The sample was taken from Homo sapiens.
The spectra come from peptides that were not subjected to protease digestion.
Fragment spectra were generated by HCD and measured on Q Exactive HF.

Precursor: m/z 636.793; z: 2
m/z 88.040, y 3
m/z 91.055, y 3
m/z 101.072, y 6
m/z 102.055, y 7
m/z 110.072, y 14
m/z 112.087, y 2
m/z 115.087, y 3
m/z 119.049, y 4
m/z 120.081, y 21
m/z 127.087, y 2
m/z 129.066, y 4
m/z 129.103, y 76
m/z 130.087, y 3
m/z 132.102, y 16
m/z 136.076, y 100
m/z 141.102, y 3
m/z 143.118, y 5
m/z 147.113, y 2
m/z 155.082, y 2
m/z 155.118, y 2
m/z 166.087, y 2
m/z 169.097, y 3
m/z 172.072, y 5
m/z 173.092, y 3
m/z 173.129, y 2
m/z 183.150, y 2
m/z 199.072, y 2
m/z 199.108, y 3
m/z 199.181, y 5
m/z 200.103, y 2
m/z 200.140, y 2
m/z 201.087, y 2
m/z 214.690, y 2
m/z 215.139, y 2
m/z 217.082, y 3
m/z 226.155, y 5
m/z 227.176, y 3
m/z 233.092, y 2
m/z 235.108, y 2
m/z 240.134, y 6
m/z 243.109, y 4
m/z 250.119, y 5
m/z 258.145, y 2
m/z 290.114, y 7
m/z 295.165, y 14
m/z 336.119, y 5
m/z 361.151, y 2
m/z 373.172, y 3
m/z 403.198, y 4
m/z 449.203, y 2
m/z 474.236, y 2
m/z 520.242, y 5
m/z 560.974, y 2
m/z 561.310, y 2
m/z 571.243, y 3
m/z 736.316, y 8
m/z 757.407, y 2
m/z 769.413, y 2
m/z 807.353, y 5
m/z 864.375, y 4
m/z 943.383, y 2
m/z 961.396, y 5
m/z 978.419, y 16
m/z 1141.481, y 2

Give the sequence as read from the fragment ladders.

Precursor m/z = 636.793, charge = 2+, neutral mass = 1271.571 Da.

b ions in order from the N-terminus, measured from a proton (1.007):
b2 258.145: +257.138 = tentatively E + K, or R + T, order unknown
b3 373.172: +115.027 = D
b4 520.242: +147.070 = F
b6 736.316: +216.074 = tentatively C + L/I, or D + T, or E + S, order unknown
b7 807.353: +71.037 = A
b8 864.375: +57.022 = G
b9 978.419: +114.044 = N
b10 1141.481: +163.062 = Y
Subtracting water and the last b ion from MH+: 113.09 = L/I

That gives [gap 257.138]DF[gap 216.074]AGNYL; these steps do not settle the rest. L is written for L/I.

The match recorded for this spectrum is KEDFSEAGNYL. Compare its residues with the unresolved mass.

257.138 Da is KE, whose residues add up to 257.138.
216.074 Da is SE, whose residues add up to 216.075.
Its calculated mass is 1271.567 Da, and the precursor gives 1271.571.

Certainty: confident, 99%
Marked peaks: immonium D at 88.040, internal-AG-CO at 101.072, immonium E at 102.055, immonium F at 120.081, internal-AG at 129.066, y_1+ at 132.102, immonium Y at 136.076, internal-GN at 172.072, internal-EA-CO at 173.092, internal-SE-H2O at 199.072, internal-EA at 201.087, internal-SE at 217.082, internal-FS at 235.108, b_2-H2O+ at 240.134, internal-AGN at 243.109, b_2+ at 258.145, y_2+ at 295.165, b_3+ at 373.172, y_4-NH3+ at 449.203, b_4+ at 520.242, b_10++ at 571.243, b_6+ at 736.316, b_7+ at 807.353, b_8+ at 864.375, b_9-NH3+ at 961.396, b_9+ at 978.419, b_10+ at 1141.481